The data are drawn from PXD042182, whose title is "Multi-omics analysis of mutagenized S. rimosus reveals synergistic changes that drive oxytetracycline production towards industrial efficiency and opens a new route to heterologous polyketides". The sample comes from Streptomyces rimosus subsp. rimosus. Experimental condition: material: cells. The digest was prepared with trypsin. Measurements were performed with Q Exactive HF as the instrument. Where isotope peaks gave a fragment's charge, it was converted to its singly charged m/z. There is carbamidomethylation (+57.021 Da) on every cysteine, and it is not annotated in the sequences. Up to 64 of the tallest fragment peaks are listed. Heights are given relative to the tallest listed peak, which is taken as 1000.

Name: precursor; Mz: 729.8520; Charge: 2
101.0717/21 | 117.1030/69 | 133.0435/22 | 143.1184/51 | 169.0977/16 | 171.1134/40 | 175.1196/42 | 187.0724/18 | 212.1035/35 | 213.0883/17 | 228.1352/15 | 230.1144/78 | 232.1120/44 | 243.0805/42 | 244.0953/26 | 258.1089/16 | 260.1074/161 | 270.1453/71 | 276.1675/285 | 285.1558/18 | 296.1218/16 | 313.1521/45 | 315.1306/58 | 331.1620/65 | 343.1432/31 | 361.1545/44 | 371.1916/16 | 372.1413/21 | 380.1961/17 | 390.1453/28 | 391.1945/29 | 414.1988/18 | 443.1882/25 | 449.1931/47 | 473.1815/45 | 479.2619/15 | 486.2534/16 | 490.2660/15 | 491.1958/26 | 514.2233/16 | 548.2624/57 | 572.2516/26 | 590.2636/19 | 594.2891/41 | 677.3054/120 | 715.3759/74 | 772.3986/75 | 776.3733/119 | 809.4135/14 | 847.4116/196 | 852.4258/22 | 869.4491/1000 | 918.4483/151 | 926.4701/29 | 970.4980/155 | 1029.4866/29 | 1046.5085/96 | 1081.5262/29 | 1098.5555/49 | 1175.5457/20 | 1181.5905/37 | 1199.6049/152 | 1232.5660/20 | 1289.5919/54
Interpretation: VCTQTPGPGAVDTR (confident)
Mods: only the fixed ones
Elemental formula: C59H99N19O22S
Cleavages seen: 10 of 13
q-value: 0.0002
Observed mass: 1457.689 Da
Order not fixed by the main ion series: V1-C2, P8-A10
Annotation: 101.07 = imm Q, 133.04 = imm C(cam), 143.12 = AV-CO internal, 171.11 = AV internal, 175.12 = y1, 212.10 = GPG internal, 228.14 = GAV internal, 230.11 = TQ internal, 232.11 = a2, 260.11 = b2, 276.17 = y2, 313.15 = TQT-H2O internal, 331.16 = TQT internal, 343.14 = b3-H2O, 361.15 = b3, 380.20 = PGPGA internal, 390.15 = CTQ internal, 391.19 = y3, 479.26 = PGPGAV internal, 490.27 = y4, 491.20 = CTQT internal, 572.25 = b5-H2O, 590.26 = b5, 715.38 = y7, 772.40 = y8, 852.43 = y9-NH3, 869.45 = y9, 970.50 = y10, 1081.53 = y11-NH3, 1098.56 = y11, 1181.59 = y12-H2O, 1199.60 = y12